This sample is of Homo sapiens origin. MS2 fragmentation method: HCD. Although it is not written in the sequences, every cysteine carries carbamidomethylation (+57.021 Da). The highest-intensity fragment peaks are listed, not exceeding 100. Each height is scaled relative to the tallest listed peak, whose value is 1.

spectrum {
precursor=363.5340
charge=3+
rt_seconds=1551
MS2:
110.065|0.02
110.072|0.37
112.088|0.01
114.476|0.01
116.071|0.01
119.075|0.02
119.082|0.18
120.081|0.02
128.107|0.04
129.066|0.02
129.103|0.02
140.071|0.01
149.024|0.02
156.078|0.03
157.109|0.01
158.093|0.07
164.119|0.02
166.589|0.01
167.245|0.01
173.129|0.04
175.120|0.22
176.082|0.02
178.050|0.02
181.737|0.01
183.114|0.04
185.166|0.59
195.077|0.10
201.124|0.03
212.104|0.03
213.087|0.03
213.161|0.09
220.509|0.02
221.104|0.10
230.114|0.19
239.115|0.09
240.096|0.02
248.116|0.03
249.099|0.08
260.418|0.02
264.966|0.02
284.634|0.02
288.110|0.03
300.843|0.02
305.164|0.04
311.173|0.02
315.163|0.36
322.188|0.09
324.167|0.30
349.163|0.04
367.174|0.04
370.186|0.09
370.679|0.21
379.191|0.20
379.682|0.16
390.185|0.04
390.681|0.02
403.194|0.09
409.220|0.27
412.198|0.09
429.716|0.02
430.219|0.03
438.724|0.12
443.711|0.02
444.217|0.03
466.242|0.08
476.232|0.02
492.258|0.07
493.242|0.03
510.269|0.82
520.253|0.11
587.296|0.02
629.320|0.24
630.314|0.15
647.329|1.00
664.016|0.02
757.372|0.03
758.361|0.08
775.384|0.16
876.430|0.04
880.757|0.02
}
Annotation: y1+ +R at 175.120, y2+ +F at 322.188, y3+ +S at 409.220, y4+ +T at 510.269, y5+ +H at 647.329, y5++ at 324.167, y6+ +Q at 775.384, y7+ +T at 876.430, y7++ at 438.724, b2+ +IV at 213.161, y1-H2O+ at 157.109, y1-NH3+ at 158.093, y2-NH3+ at 305.164, y4-H2O+ at 492.258, y4-NH3+ at 493.242, y5-H2O+ at 629.320, y5-H2O++ at 315.163, y6-H2O+ at 757.372, y6-NH3+ at 758.361, y6-H2O++ at 379.191, y6-NH3++ at 379.682, y7-H2O++ at 429.716, a2+ at 185.166, internal-VT-CO at 173.129, internal-VT-H2O at 183.114, internal-VT at 201.124, internal-TQ-H2O at 212.104, internal-HT-H2O at 221.104, internal-TQ at 230.114, internal-HT at 239.115, internal-TQH-H2O at 349.163, internal-TQH at 367.174, internal-VTQH at 466.242, imm H at 110.072, imm R-NH3 at 112.088, imm F at 120.081
Assignment: IVTQHTSFR [99%]
Formula: C48H77N15O14
Theoretical neutral mass: 1087.5774 Da
Intensity explained: 77%
Bond coverage: 7 of 8
Organism: Homo sapiens
Order not fixed by the main ion series: I1-V2